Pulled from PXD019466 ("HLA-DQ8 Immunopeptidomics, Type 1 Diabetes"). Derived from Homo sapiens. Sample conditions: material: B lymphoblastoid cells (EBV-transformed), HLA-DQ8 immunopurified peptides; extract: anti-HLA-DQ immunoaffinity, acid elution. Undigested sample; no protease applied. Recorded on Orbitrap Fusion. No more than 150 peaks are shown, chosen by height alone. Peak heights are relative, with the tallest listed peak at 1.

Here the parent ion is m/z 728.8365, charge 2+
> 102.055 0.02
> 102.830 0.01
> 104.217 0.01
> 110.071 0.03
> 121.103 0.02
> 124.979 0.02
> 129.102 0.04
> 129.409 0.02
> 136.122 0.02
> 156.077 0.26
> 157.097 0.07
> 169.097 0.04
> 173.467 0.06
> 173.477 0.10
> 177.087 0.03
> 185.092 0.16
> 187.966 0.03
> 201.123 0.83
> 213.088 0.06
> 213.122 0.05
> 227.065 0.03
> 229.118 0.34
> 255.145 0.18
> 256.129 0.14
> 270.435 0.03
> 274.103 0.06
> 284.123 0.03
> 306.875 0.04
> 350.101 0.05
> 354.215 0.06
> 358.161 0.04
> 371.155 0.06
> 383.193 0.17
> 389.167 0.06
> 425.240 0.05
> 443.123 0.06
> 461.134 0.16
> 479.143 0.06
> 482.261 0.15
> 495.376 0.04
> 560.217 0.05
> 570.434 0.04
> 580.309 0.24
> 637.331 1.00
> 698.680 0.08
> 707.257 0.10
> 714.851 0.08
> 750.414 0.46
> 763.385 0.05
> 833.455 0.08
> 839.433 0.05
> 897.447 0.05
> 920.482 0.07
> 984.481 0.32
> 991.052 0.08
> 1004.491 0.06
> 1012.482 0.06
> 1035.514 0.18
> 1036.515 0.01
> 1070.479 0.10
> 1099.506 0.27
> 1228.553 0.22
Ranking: {"DLEDSM(ox)IGPEVVH": "near certain, 99%"}
Modifications: oxidation on M6 | Error: +2.3 ppm | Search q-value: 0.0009 | Protein: Syndecan-4 (SDC4, P31431) | Residues: 68-80 | Species: Homo sapiens | Measured neutral mass: 1455.658 Da
Interpreted peaks:
156.077  y1
255.145  y2
354.215  y3
580.309  y5
637.331  y6
750.414  y7
897.447  y8
984.481  y9
1099.506  y10
1228.553  y11
229.118  b2
358.161  b3
560.217  b5
707.257  b6
833.455  y8-CH4SO
920.482  y9-CH4SO
1035.514  y10-CH4SO
201.123  a2
284.123  internal-GPE
350.101  internal-DSM(ox)
383.193  internal-GPEV
425.240  internal-PEVV
479.143  internal-EDSM(ox)
102.055  imm. E
110.071  imm. H
1036.515  y10-CH4SO isotope